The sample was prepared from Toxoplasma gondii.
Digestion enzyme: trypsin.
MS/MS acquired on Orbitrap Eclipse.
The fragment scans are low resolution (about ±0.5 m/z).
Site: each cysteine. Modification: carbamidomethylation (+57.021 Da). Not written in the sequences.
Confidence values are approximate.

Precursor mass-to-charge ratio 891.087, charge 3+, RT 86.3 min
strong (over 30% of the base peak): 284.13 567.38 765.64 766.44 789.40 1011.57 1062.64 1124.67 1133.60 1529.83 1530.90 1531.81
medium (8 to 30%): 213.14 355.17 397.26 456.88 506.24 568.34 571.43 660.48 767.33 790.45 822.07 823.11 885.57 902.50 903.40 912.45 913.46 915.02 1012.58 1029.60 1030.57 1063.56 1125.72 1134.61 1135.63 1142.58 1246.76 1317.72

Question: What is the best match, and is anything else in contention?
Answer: QPEQTCVSVIPDALACLSMCHVR
Confidence in the match: 0.99

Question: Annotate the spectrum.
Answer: 355.17 (b3+), 567.38 (y9++ or b5-NH3+), 571.43 (y4+), 765.64 (y13++), 789.40 (y6+), 790.45 (y6+ M+1), 822.07 (y14++), 902.50 (y7+), 903.40 (y7+ M+1), 912.45 (b8-H2O+), 915.02 (y16++), 1011.57 (b9-H2O+), 1029.60 (b9+), 1062.64 (y8+), 1063.56 (y8+ M+1), 1124.67 (b10-H2O+), 1125.72 (b10-H2O+ M+1), 1133.60 (y9+), 1134.61 (y9+ M+1), 1142.58 (b10+), 1246.76 (y10+), 1317.72 (y11+), 1529.83 (y13+), 1530.90 (y13+ M+1)